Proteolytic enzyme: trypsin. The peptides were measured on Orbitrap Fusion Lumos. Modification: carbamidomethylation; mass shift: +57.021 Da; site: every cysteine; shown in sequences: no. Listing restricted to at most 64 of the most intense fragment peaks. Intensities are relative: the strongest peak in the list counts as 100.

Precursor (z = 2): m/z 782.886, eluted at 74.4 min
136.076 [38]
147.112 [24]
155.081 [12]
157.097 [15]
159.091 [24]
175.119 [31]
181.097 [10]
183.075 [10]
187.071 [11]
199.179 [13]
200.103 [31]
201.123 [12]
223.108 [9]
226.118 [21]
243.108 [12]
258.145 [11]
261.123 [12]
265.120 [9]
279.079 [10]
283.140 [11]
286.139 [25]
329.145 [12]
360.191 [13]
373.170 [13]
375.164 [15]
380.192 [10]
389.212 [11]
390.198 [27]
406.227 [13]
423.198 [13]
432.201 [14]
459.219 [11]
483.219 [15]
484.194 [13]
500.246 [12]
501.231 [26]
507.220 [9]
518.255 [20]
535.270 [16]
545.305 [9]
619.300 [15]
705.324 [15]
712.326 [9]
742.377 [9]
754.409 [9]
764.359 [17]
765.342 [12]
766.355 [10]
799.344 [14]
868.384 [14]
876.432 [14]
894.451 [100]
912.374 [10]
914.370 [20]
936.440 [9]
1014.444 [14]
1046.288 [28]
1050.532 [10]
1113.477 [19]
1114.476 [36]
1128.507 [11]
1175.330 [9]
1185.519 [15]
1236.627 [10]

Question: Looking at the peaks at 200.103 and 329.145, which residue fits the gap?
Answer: Taking the difference yields 129.042, in agreement with glutamate (E), residue mass 129.043.

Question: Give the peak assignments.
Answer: 136.076: imm(Y), 147.112: y1, 159.091: imm(W), 183.075: b2-NH3, 200.103: b2, 201.123: y2-NH3, 329.145: b3, 360.191: VPY internal, 390.198: y7-H2O++, 406.227: y4, 535.270: y5, 876.432: y8-H2O, 894.451: y8, 1050.532: y10, 1236.627: y11

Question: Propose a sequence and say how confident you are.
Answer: AQEWGVPYVETSAK (confidence 99%)

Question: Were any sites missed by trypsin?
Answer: Count: 0.

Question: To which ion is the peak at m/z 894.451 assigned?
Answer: m/z 894.451 corresponds to y8, i.e. the last 8 residues (PYVETSAK), charge 1+.

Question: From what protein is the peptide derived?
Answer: small monomeric GTPase (g.22547, A0A1B6FUQ4, Cuerna arida), residues 143 to 156.